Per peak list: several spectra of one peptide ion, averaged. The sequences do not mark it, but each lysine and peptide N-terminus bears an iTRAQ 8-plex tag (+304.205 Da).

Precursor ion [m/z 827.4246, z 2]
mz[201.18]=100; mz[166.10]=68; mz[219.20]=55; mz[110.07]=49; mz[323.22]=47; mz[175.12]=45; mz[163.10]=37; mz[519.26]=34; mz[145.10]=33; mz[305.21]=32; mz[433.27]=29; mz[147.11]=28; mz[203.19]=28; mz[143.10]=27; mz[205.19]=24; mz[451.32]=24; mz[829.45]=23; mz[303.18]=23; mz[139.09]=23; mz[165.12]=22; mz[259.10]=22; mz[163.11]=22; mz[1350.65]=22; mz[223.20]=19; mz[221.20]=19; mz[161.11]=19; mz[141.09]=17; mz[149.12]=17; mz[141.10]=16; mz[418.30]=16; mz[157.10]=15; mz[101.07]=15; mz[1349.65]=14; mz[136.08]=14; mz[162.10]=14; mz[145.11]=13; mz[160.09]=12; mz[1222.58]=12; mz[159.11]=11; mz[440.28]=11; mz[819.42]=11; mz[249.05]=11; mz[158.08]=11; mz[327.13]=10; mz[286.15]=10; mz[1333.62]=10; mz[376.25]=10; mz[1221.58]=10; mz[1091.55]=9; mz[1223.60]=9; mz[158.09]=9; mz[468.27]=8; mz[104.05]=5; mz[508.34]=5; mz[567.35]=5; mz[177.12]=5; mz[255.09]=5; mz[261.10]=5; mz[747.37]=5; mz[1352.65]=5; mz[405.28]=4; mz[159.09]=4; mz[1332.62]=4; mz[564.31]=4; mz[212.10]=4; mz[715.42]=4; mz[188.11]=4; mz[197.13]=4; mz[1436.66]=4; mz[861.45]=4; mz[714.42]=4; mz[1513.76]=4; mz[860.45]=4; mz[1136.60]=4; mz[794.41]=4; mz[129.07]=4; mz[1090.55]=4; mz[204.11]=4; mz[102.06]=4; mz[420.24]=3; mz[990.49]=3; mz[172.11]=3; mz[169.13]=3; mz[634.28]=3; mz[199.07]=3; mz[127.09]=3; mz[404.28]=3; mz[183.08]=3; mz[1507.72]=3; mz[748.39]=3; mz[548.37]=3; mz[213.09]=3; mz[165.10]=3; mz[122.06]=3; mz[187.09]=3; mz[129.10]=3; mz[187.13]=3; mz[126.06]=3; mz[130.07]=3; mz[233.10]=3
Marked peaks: 175.12 (y1) | 519.26 (y4) | 305.21 (cleaved tag) | 433.27 (b1) | 303.18 (y2) | 101.07 (Imm-Q) | 1222.58 (y10 13C) | 286.15 (y2-NH3) | 1221.58 (y10) | 1223.60 (y10 13C2) | 158.09 (y1-NH3) | 104.05 (Imm-M) | 747.37 (y6) | 405.28 (a1) | 564.31 (b2) | 861.45 (y7 13C) | 860.45 (y7) | 794.41 (b4) | 1090.55 (y9) | 102.06 (Imm-E) | 634.28 (y5)
Sequences that fit:
* QMTELLDSEQR (confidence 90%)
Calculated mass: 1652.8346 Da; Explained intensity: 20%; From protein: Sensor histidine kinase CpxA (cpxA, P0AE82); Location: 34-44; Organism: Escherichia coli; Residues the ladder does not order: T3-E4, S8-E9

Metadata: Sample source (organism): Escherichia coli. The spectra were recorded with HCD fragmentation.